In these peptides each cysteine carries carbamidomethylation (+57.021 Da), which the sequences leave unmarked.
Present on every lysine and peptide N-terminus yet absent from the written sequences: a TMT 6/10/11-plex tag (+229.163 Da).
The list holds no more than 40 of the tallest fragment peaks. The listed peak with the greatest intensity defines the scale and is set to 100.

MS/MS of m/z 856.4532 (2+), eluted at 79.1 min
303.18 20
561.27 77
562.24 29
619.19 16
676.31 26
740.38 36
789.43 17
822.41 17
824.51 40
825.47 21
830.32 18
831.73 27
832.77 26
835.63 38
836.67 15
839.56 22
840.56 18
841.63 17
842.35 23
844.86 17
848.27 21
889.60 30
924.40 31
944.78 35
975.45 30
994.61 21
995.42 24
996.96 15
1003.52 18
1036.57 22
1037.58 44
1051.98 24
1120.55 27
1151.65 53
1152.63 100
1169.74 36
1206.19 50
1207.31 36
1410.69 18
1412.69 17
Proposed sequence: AFYVNVLN[Deamidated]EEQR [uncertain, 50%]
Precursor neutral mass: 1710.892 Da
Peak identities:
y2	303.18
y4	561.27
y4 iso1	562.24
y5	676.31
y6	789.43
b5	824.51
b5 iso1	825.47
precursor-NH3++	848.27
b7	1036.57
b8	1151.65

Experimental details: The specimen is from Homo sapiens. Protease used: trypsin. MS2 spectra: CID, acquired on Orbitrap Fusion Lumos. Fragment tolerance: 0.5 m/z.